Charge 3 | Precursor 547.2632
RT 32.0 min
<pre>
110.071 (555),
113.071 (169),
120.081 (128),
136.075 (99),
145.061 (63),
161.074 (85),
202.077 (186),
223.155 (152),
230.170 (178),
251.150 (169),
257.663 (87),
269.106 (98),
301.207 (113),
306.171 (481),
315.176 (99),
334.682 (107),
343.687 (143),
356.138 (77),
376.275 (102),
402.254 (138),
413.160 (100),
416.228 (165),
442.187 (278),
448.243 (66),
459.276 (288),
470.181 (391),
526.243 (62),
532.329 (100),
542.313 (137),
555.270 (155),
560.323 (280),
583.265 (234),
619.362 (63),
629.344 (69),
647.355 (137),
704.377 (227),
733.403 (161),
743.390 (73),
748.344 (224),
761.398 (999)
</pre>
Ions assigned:
416.228  y3
748.344  y7
301.207  b1
402.254  b2
459.276  b3
560.323  b4
647.355  b5
704.377  b6
761.398  b7
542.313  b4-H2O
629.344  b5-H2O
743.390  b7-H2O
532.329  a4
619.362  a5
733.403  a7
145.061  int SG
223.155  int HI-CO
251.150  int HI
269.106  int MH
356.138  int SMH
413.160  int GSMH
110.071  H immonium
120.081  F immonium
230.170  whole tag
Proposed peptides:
#1 (+229.16)-ATGTSGGMGGSMHIF (prob. 99%)
Modifications: a TMT 6/10/11-plex tag on the N-terminus
Molecular formula: C66[13C]4H111N18[15N]O22S2
Monoisotopic mass: 1638.7697 Da
Explained intensity: 63%
Bonds covered: 9 of 14
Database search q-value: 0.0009
Precursor neutral mass: 1638.768 Da
Specificity: one end was not made by the enzyme

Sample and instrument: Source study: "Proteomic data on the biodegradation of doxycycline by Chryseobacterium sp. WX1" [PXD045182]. The sample was obtained from Chryseobacterium sp. P567. Experimental condition: strain: WX1; material: cells; time: 24 h; medium: doxycycline degradation medium. Protein cleavage by trypsin. These are HCD spectra acquired on Orbitrap Exploris 480.